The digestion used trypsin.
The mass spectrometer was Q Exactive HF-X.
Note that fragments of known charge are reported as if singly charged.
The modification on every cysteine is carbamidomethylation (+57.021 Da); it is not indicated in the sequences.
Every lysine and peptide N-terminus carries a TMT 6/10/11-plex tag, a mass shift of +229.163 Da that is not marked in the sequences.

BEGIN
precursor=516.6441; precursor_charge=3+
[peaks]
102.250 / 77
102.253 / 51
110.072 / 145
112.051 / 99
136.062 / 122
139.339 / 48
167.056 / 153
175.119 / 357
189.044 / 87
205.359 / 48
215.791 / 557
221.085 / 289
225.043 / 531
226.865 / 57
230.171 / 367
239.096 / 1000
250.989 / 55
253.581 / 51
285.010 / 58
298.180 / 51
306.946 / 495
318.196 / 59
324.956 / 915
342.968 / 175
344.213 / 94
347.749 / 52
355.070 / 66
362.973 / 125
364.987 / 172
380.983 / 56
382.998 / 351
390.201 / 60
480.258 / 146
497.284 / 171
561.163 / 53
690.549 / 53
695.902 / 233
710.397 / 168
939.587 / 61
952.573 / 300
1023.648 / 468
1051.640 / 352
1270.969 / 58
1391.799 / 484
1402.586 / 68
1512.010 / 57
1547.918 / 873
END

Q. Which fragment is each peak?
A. 110.072 imm. H; 175.119 y1; 230.171 whole tag; 344.213 b1; 480.258 y4-NH3; 497.284 y4; 710.397 y7; 952.573 b5; 1023.648 a6; 1051.640 b6; 1547.918 p

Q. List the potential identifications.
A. NHKGGVPPQR
How sure: almost certain

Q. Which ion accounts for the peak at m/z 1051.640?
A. m/z 1051.640 is b6: the first 6 residues (NHKGGV), charge 1+.

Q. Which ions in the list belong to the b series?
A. b1, b5 and b6.